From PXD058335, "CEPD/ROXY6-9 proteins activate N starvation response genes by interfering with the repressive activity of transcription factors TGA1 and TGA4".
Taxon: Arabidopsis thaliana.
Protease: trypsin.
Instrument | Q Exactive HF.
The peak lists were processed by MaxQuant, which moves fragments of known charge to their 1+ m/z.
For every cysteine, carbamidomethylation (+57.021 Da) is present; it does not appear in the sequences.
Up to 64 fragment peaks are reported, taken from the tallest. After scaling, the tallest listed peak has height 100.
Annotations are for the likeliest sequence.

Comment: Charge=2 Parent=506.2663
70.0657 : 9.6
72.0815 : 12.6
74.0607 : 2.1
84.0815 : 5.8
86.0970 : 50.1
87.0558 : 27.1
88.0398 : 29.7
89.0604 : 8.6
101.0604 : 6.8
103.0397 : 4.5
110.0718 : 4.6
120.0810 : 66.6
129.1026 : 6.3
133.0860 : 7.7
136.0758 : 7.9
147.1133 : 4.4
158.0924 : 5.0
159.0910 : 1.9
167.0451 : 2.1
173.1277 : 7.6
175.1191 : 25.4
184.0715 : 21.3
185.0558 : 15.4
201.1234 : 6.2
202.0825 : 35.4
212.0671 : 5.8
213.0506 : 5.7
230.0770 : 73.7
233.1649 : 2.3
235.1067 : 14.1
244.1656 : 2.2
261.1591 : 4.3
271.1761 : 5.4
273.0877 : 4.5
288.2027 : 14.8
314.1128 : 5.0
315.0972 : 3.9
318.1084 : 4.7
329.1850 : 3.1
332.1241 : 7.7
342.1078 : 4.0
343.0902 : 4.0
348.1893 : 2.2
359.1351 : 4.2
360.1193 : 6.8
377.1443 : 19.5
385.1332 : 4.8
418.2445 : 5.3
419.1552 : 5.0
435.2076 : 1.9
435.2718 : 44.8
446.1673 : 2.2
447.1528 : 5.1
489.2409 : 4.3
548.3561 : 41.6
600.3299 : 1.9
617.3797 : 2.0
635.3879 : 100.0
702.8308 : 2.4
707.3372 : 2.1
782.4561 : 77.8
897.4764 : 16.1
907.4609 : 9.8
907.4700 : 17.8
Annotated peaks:
175.1191: y(1) +R
288.2027: y(2) +L
435.2718: y(3) +F
548.3561: y(4) +L
635.3879: y(5) +S
782.4561: y(6) +F
897.4764: y(7) +D
230.0770: b(2) +ND
377.1443: b(3) +F
158.0924: y(1)-NH3
271.1761: y(2)-NH3
418.2445: y(3)-NH3
617.3797: y(5)-H2O
212.0671: b(2)-H2O
213.0506: b(2)-NH3
359.1351: b(3)-H2O
360.1193: b(3)-NH3
446.1673: b(4)-H2O
447.1528: b(4)-NH3
87.0558: a(1)
202.0825: a(2)
173.1277: int SL-CO
201.1234: int SL
233.1649: int LF-CO
235.1067: int FS
261.1591: int LF
348.1893: int FSL
86.0970: immonium L/I
88.0398: immonium D
120.0810: immonium F
Matches:
* NDFSLFLR | 0.99
Mods: none
Formula: C47H70N12O13
Monoisotopic mass: 1010.5185 Da
Precursor error: -0.5 ppm
Intensity explained: 77%
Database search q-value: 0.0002
Measured neutral mass: 1010.518 Da
Order not fixed by the main ion series: none